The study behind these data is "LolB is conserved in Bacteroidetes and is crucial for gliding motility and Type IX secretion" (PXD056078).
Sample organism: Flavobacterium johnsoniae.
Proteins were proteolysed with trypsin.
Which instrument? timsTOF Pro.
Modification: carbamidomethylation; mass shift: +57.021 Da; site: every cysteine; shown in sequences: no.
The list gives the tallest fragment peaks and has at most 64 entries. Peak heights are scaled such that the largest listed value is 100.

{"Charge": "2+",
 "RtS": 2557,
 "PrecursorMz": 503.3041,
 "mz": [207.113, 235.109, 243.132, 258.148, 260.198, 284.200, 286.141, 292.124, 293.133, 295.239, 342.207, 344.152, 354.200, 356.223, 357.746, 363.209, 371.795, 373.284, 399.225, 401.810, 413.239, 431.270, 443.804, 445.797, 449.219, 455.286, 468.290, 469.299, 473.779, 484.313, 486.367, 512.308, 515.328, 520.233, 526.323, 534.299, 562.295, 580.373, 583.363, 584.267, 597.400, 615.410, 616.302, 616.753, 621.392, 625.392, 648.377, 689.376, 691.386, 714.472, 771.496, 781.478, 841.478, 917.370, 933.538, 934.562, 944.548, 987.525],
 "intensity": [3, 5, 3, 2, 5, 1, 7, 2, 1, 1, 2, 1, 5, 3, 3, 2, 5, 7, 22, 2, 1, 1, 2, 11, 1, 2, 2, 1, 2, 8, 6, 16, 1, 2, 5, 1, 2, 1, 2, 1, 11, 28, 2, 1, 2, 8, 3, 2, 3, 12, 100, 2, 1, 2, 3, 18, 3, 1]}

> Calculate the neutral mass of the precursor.
In daltons, 1004.594, from (m/z − 1.00728) × 2.

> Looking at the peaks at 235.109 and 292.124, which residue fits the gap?
Peak-to-peak difference 57.015; matches glycine (G), residue mass 57.021.

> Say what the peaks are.
y2 260.198; y3 373.284; y4 486.367; y5 615.410; y6 714.472; y6(2+) 357.746; y7 771.496; y8 934.562; b2 235.109; b3 292.124; b5 520.233; y5-H2O 597.400; b8-H2O 841.478; a2 207.113; int GVE 286.141; int GVEL 399.225; int VELL 455.286

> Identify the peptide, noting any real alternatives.
AYGVELLLK
Confidence: secure

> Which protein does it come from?
TonB-dependent Receptor Plug Domain (SAMN05444388_101504, A0A1M5GPF1), residues 750 to 758 (not unique: other genes encoding it, 1).

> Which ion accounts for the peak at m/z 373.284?
Peak at m/z 373.284, assigned y3: the last 3 residues (LLK), charge 1+.

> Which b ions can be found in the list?
b2, b3 and b5.

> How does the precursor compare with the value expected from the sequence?
We calculate m/z 503.3026, so the error is +3.0 ppm.